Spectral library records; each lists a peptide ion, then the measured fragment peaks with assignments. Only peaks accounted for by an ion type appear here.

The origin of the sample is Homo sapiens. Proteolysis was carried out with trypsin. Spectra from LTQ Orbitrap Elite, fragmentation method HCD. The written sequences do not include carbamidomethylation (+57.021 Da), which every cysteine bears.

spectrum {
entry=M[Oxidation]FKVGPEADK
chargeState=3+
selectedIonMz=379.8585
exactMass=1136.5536
mass	Abund	label
120.080	10	immonium F
129.102	100	y1-H2O
130.086	32	y1-NH3
147.113	36	y1
262.139	19	y2
267.115	8	a2
271.133	6	y5-H2O^2+
280.140	30	y5^2+
284.122	4	int. GPE
333.177	27	y3
358.525	68	p-CH4SO^3+
413.164	7	int. PEAD
422.229	9	y8^2+
444.208	25	y4-H2O
462.220	23	y4
515.295	8	b5-CH4SO
559.268	15	y5
616.290	30	y6
715.363	20	y7
}
Reliability: 99%